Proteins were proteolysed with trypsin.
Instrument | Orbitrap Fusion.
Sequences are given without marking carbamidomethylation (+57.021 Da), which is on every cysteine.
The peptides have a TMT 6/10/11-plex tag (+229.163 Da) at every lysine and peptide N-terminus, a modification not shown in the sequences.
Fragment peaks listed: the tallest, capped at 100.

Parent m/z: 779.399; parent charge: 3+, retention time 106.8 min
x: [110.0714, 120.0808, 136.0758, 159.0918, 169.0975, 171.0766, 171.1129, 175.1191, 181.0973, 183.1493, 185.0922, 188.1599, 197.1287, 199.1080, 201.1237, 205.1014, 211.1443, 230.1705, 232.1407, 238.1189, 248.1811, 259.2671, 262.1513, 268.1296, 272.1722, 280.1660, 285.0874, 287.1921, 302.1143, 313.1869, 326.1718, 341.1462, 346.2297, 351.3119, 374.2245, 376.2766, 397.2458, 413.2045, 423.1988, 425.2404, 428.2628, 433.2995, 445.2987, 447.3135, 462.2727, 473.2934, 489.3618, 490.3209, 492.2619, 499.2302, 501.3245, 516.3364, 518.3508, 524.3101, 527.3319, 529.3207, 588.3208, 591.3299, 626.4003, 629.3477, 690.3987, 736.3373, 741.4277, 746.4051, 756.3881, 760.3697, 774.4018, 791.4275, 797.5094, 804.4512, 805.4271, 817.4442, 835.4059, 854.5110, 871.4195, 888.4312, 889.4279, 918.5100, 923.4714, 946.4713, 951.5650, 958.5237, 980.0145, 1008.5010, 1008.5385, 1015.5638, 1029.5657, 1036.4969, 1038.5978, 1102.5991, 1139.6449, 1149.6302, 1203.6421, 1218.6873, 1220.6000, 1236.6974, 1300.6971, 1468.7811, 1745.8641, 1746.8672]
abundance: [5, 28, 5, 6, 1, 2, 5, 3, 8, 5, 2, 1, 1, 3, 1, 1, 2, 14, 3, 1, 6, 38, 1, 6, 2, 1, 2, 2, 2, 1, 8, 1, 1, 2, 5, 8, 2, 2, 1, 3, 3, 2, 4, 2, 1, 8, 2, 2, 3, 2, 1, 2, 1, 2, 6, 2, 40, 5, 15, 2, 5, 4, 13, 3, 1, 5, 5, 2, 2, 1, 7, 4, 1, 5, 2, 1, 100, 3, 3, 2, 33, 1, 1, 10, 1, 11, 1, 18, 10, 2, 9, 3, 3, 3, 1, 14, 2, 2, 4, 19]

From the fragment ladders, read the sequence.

Precursor (3+) at m/z 779.399: neutral mass 2335.175 Da.

The y series goes from the C-terminus, and its starting value is water plus a proton (19.018):
y1 175.1191: +156.1013 = R
y2 232.1407: +57.0216 = G
y4 492.2619: +260.1212 = maybe L/I + M(+15.99), or P + Y; order not shown
y5 591.3299: +99.0680 = V
y6 690.3987: +99.0688 = V
y7 805.4271: +115.0284 = D
y8 918.5100: +113.0829 = L/I
y9 1015.5638: +97.0538 = P
y10 1102.5991: +87.0353 = S
y11 1203.6421: +101.0430 = T
y12 1300.6971: +97.0550 = P
Remaining mass between the last y ion and MH+: 1035.49 = a gap (residues unknown)

b series (read from the N-terminus; start 1.007, a proton):
b1 287.1921: +286.1848 = G with the terminal +229.16
b2 374.2245: +87.0324 = S
b3 473.2934: +99.0689 = V
b4 588.3208: +115.0274 = D
b5 774.4018: +186.0810 = W
b6 889.4279: +115.0261 = D
b7 1036.4969: +147.0690 = F
b(n) 1745.8641: +709.3672 = a gap (residues unknown)

Reading, N- to C-terminus: GSVDWDFPTSPLDVV<260.1212>GR (unresolved stretches are given as masses). Read L as L or I.

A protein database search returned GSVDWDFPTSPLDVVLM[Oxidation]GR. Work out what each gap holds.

LM[Oxidation] weighs 260.119, for the gap of 260.1212.
The whole peptide comes to 2335.172 Da, against 2335.175 measured.

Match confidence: almost certain
Ion assignments: imm. F = 120.08; imm. W = 159.09; PT-CO internal = 171.11; y1 = 175.12; PT-H2O internal = 181.10; PL-CO internal = 183.15; SP internal = 185.09; PT internal = 199.11; PL internal = 211.14; cleaved tag = 230.17; y2 = 232.14; y4-NH3^2 = 238.12; b1 = 287.19; DW internal = 302.11; PLD internal = 326.17; a2 = 346.23; b2 = 374.22; SPLD internal = 413.20; PLDV internal = 425.24; y4-CH4SO = 428.26; a3 = 445.30; b3 = 473.29; y4 = 492.26; PLDVV internal = 524.31; y5-CH4SO = 527.33; b4 = 588.32; y5 = 591.33; y6-CH4SO = 626.40; y6 = 690.40; y7-CH4SO = 741.43; a5 = 746.41; b5-H2O = 756.39; b5 = 774.40; y7 = 805.43; y8-CH4SO = 854.51; b6-H2O = 871.42; b6 = 889.43; y8 = 918.51; y9-CH4SO = 951.57; a7 = 1008.50; y9 = 1015.56; b7 = 1036.50; y10-CH4SO = 1038.60; y10 = 1102.60; y11-CH4SO = 1139.64; y11 = 1203.64; y12-CH4SO = 1236.70; y12 = 1300.70; b14 = 1745.86